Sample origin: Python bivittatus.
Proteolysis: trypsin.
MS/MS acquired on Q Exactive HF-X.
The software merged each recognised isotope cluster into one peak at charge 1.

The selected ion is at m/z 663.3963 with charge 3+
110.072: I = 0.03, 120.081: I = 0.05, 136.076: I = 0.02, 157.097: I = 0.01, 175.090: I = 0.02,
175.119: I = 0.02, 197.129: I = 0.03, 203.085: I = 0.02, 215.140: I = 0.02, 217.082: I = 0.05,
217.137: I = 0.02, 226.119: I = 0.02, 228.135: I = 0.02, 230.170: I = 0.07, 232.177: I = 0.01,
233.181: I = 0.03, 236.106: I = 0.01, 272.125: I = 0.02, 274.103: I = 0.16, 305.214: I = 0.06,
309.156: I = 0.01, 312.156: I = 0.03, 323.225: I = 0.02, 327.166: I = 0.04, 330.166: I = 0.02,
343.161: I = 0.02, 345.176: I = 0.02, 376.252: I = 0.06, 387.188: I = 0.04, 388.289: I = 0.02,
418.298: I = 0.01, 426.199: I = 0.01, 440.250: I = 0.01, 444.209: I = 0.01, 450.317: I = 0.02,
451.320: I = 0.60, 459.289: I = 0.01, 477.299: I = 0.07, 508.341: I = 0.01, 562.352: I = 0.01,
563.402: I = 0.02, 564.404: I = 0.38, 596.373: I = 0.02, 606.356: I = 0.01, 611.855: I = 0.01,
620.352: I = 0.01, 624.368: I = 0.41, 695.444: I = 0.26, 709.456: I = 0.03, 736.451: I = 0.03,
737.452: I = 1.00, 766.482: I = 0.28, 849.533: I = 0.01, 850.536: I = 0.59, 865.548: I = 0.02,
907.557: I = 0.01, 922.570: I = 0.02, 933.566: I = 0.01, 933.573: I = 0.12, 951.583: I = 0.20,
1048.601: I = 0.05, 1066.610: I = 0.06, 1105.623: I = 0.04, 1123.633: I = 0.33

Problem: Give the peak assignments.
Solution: F immonium at 120.08; internal-GV at 157.10; internal-AM-CO at 175.09; internal-IT-H2O at 197.13; internal-AM at 203.09; internal-IT at 215.14; internal-TN(deam) at 217.08; internal-GVA at 228.14; internal-N(deam)GV at 272.13; internal-TN(deam)G at 274.10; whole tag at 305.21; internal-ITN(deam)-H2O at 312.16; internal-ITN(deam) at 330.17; internal-N(deam)GVA at 343.16; b1 at 376.25; internal-ITN(deam)G at 387.19; y1 at 451.32; b2-H2O at 459.29; b2 at 477.30; y2 at 564.40; a3 at 596.37; b3-H2O at 606.36; b3 at 624.37; y3 at 695.44; a4 at 709.46; b4 at 737.45; y4 at 766.48; b5 at 850.54; y5 at 865.55; y6 at 922.57; b6-H2O at 933.57; b6 at 951.58; b7-H2O at 1048.60; b7 at 1066.61; b8-H2O at 1105.62; b8 at 1123.63

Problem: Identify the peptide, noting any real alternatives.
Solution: (tmtpro)-ATFIITN(deam)GVAMLK(tmtpro)
Certainty: confident
Lower-ranked matches: n/a

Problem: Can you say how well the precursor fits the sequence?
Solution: Expected m/z 663.3964; deviation -0.1 ppm.

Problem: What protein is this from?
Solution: Protein unc-45 homolog B (UNC45B, A0A9F2WF69), residues 453 to 465.

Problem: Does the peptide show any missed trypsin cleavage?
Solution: It has none.

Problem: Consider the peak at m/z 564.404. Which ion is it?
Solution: You are looking at y2 at m/z 564.404, which corresponds to the last 2 residues (LK), charge 1+.